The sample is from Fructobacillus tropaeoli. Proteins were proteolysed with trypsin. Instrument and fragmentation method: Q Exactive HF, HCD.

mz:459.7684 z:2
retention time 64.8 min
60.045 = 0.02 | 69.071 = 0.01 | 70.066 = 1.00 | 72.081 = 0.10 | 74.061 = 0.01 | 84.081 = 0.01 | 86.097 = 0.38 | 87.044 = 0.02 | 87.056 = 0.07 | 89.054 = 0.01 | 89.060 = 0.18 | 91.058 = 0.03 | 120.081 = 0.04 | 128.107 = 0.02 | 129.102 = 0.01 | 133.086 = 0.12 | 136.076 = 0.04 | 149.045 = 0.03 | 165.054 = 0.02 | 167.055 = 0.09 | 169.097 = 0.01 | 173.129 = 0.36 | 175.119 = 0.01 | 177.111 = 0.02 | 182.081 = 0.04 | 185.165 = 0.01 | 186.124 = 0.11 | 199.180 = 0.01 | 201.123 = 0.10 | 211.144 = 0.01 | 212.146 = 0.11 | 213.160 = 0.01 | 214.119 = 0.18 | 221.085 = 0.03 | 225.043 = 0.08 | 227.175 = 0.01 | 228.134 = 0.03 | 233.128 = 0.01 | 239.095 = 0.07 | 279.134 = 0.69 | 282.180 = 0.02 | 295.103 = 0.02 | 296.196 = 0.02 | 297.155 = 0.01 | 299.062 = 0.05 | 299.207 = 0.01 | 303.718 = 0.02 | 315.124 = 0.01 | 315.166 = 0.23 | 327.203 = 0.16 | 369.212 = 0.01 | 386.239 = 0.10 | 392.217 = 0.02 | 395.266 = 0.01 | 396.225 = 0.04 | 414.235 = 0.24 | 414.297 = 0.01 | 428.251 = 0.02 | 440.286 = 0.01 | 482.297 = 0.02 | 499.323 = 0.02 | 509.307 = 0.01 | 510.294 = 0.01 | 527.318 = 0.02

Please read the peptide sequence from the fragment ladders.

The precursor, m/z 459.7684 with charge state 2+, has neutral mass 917.522 Da.

Beginning at water plus a proton (19.018), read the y ions from the C-terminus:
y1 182.081: +163.063 = Y
y2 279.134: +97.053 = P
y3 392.217: +113.083 = L/I
Beyond the last y ion, up to the whole peptide (MH+): 526.31 = a gap, not read here

Reading the b ions from the N-terminus, with a proton (1.007) as the start:
b2 201.123: +200.116 = perhaps L/I + S, or T + V (order unknown)
b3 315.166: +114.043 = N
b4 414.235: +99.069 = V
b5 527.318: +113.083 = L/I
Final b -> MH+ less water: 373.20 = a gap, not read here

That gives (200.116 Da)NVLLPY; these steps do not settle the rest. L is written for L/I.

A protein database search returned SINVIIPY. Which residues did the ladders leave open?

200.116: SI, 200.116 by calculation
Peptide mass: 917.522 Da (calculated).

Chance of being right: 0.98
Peak identities: {"imm. P": 70.066, "y(2)": 279.134, "imm. L/I": 86.097, "a(2)": 173.129, "b(4)": 414.235, "b(3)": 315.166, "internal NV": 214.119, "internal INV": 327.203, "internal NV-CO": 186.124, "b(2)": 201.123, "imm. V": 72.081, "a(4)": 386.239, "imm. N": 87.056, "b(4)-H2O": 396.225, "y(1)": 182.081, "imm. Y": 136.076, "internal IN": 228.134, "b(5)": 527.318, "a(1)": 60.045, "a(5)": 499.323, "y(3)": 392.217, "b(5)-H2O": 509.307, "b(5)-NH3": 510.294, "internal VI": 213.160, "internal II-CO": 199.180, "internal IP": 211.144, "internal VI-CO": 185.165, "b(3)-H2O": 297.155, "internal INVI": 440.286, "internal II": 227.175}